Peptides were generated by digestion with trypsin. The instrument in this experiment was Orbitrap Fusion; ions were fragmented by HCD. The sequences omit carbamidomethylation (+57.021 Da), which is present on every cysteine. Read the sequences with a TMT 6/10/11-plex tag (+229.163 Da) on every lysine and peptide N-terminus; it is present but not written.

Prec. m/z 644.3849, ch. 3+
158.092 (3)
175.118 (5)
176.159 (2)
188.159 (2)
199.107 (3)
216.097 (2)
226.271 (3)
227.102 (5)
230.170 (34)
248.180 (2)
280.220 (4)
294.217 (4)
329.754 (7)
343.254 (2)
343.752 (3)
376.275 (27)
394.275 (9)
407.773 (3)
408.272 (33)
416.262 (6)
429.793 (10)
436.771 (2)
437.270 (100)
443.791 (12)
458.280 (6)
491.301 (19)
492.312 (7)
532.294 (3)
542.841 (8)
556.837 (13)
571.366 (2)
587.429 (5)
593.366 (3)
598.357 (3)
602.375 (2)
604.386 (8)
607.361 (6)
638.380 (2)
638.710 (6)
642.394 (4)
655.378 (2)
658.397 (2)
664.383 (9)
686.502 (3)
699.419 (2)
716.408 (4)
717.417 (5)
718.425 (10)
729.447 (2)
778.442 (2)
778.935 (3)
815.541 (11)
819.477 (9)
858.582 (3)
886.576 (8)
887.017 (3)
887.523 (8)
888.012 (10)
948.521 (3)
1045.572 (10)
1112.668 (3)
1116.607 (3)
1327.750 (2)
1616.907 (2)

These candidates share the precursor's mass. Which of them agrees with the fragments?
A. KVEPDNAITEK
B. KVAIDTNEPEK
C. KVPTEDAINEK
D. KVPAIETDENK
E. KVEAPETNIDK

Choice E, KVEAPETNIDK.

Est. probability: 99%
Explained peaks:
| m/z | ion |
|---|---|
| 376.28 | y1 |
| 491.30 | y2 |
| 604.39 | y3 |
| 718.43 | y4 |
| 819.48 | y5 |
| 948.52 | y6 |
| 1045.57 | y7 |
| 1116.61 | y8 |
| 587.43 | b1 |
| 294.22 | b1++ |
| 686.50 | b2 |
| 343.75 | b2++ |
| 815.54 | b3 |
| 408.27 | b3++ |
| 886.58 | b4 |
| 443.79 | b4++ |
| 492.31 | b5++ |
| 1112.67 | b6 |
| 556.84 | b6++ |
| 607.36 | b7++ |
| 1327.75 | b8 |
| 664.38 | b8++ |
| 778.44 | b10++ |
| 598.36 | b7-H2O++ |
| 655.38 | b8-H2O++ |
| 858.58 | a4 |
| 638.38 | precursor-H2O+++ |
| 638.71 | precursor-NH3+++ |
| 199.11 | internal-PE-CO |
| 216.10 | internal-TN |
| 227.10 | internal-PE |
| 230.17 | intact tag |